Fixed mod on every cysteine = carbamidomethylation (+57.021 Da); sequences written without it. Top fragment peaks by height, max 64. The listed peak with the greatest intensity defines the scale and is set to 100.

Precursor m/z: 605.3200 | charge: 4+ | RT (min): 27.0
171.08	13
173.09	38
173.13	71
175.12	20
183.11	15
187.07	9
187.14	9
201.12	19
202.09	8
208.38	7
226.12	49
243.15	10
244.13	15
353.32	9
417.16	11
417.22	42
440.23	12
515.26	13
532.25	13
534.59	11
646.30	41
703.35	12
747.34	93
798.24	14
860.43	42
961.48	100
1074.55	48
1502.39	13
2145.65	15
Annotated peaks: 173.09 internal TA, 173.13 a2+, 175.12 y1+, 183.11 b2-H2O+, 201.12 b2+, 243.15 internal NK, 244.13 internal DK, 417.16 internal TAED, 417.22 y3+, 532.25 y4+, 646.30 y5+, 747.34 y6+, 860.43 y7+, 961.48 y8+, 1074.55 y9+
Putative peptide: VTAEDKGTGNKNKITITNDQNR selected as M+1
Confidence: 90%
Modified residues: none
Theoretical neutral mass: 2416.2306 Da
Explained intensity: 75%
Protein: Endoplasmic reticulum chaperone BiP (HSPA5, P11021)
Precursor neutral mass: 2417.251 Da (M+1 peak)

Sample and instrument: The analysed material came from Homo sapiens. Sample conditions: material: colon mucosa biopsy (sigmoid); clinical group: ulcerative colitis (non-inflamed tissue); method: nanoLC C18, Q Exactive Plus, positive DDA, label-free. Peptides were generated by digestion with trypsin. Fragmentation: HCD.